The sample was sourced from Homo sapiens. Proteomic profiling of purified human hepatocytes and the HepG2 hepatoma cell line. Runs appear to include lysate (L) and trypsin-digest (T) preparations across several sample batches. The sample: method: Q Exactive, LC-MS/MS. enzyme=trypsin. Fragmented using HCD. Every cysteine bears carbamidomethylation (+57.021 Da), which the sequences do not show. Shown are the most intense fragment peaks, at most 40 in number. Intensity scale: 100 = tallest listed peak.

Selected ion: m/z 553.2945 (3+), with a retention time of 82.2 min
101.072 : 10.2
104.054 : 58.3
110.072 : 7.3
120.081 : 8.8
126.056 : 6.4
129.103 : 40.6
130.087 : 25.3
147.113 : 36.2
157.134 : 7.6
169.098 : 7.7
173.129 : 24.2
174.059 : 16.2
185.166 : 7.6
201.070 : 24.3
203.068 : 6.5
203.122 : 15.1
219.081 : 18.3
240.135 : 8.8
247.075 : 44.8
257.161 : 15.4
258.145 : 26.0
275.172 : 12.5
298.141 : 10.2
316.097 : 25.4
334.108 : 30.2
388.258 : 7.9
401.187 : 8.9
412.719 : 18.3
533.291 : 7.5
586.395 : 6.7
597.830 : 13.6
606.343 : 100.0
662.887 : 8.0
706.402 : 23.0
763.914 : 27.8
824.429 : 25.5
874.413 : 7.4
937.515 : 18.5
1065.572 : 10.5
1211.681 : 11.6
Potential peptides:
  MN[+0.9840]SLPAERIQEIQK (confident, 99%)
Modified residues: deamidation on N2; Theoretical neutral mass: 1656.8505 Da; Mass error: +6.7 ppm; Backbone bonds with an ion: 7 of 13; Taxon: Homo sapiens; Observed mass: 1656.862 Da; Order taken from the database: P5-E11
Peak annotations: y1 147.113, y2 275.172, y3 388.258, y10 1211.681, y10(2+) 606.343, y11(2+) 662.887, y12(2+) 706.402, y13(2+) 763.914, b2 247.075, b3 334.108, y1-H2O 129.103, y1-NH3 130.087, y2-H2O 257.161, y2-NH3 258.145, y10-NH3(2+) 597.830, b3-H2O 316.097, a2 219.081, internal PA 169.098, internal N[+0.9840]S 203.068, internal PAE 298.141, Imm-Q 101.072, Imm-M 104.054